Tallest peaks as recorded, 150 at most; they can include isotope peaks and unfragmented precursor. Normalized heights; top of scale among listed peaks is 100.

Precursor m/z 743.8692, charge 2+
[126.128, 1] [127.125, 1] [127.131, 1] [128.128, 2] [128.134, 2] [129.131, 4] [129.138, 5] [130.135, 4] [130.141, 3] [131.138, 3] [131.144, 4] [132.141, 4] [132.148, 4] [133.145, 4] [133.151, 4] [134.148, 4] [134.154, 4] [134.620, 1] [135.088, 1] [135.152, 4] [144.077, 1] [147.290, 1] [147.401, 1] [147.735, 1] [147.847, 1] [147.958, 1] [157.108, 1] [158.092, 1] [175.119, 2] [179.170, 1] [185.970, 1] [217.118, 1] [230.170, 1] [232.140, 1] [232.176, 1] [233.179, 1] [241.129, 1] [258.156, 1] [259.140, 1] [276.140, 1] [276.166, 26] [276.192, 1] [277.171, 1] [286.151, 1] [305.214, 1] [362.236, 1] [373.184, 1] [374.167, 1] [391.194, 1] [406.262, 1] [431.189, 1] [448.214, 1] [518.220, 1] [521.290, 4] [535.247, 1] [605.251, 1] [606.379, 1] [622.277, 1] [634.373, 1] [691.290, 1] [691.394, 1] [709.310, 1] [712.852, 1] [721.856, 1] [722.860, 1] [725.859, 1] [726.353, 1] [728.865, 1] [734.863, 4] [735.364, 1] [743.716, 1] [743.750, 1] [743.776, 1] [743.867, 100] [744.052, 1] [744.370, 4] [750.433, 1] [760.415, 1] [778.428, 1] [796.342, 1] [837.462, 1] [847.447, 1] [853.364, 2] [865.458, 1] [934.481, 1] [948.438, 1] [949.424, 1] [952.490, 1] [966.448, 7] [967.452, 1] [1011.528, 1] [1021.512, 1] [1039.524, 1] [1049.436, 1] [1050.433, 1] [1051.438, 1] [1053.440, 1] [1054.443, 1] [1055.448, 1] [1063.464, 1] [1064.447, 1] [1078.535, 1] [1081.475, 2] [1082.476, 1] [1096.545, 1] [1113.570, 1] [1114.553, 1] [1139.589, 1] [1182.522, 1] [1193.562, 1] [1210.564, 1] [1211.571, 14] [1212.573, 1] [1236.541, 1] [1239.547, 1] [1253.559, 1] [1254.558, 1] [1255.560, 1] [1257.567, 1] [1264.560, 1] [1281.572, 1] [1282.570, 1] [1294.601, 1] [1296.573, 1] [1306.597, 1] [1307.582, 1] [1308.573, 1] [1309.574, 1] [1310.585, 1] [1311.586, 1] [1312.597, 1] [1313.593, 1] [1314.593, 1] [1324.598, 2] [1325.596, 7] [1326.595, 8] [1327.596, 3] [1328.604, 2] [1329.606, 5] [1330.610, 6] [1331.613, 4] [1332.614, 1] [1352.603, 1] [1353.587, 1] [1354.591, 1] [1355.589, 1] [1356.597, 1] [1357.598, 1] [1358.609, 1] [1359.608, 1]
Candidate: [+304.2071]-TDLGSSSSGDTR
P(correct): 99%
Calculated monoisotopic mass: 1485.7232 Da; Share of listed intensity explained: 79%; Bond coverage: 11 of 11; Neutral mass: 1485.724 Da; Order taken from the database: none
Fragment assignments: 126.128 is tag reporter | 127.125 is tag reporter | 127.131 is tag reporter | 128.128 is tag reporter | 128.134 is tag reporter | 129.131 is tag reporter | 129.138 is tag reporter | 130.135 is tag reporter | 130.141 is tag reporter | 131.138 is tag reporter | 131.144 is tag reporter | 132.141 is tag reporter | 132.148 is tag reporter | 133.145 is tag reporter | 133.151 is tag reporter | 134.148 is tag reporter | 134.154 is tag reporter | 135.152 is tag reporter | 157.108 is y1-H2O | 158.092 is y1-NH3 | 175.119 is y1 | 258.156 is y2-H2O | 259.140 is y2-NH3 | 276.166 is y2 | 277.171 is y2 isotope | 305.214 is whole tag | 373.184 is y3-H2O | 374.167 is y3-NH3 | 391.194 is y3 | 406.262 is b1 | 431.189 is y4-NH3 | 448.214 is y4 | 518.220 is y5-NH3 | 521.290 is b2 | 535.247 is y5 | 605.251 is y6-NH3 | 606.379 is a3 | 622.277 is y6 | 634.373 is b3 | 691.394 is b4 | 709.310 is y7 | 734.863 is precursor-H2O++ | 735.364 is precursor-H2O++ isotope | 743.867 is precursor++ | 744.370 is precursor++ isotope | 750.433 is a5 | 760.415 is b5-H2O | 778.428 is b5 | 796.342 is y8 | 837.462 is a6 | 847.447 is b6-H2O | 853.364 is y9 | 865.458 is b6 | 934.481 is b7-H2O | 948.438 is y10-H2O | 949.424 is y10-NH3 | 952.490 is b7 | 966.448 is y10 | 967.452 is y10 isotope | 1011.528 is a8 | 1021.512 is b8-H2O | 1039.524 is b8 | 1063.464 is y11-H2O | 1064.447 is y11-NH3 | 1078.535 is b9-H2O | 1081.475 is y11 | 1082.476 is y11 isotope | 1096.545 is b9 | 1193.562 is b10-H2O | 1211.571 is b10 | 1212.573 is b10 isotope | 1294.601 is b11-H2O

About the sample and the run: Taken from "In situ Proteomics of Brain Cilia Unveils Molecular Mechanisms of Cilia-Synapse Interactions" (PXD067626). Sample organism: Mus musculus. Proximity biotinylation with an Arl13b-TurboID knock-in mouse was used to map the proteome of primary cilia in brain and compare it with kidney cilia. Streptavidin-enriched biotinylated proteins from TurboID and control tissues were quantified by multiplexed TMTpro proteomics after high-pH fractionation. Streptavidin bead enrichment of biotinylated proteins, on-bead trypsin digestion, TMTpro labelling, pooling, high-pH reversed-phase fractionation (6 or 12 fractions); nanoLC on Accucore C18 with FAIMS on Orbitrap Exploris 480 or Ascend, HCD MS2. Sample conditions: extract: streptavidin-enriched biotinylated proteins; fraction: fraction 1. Enzyme used for proteolysis: trypsin. Fragmentation technique: HCD.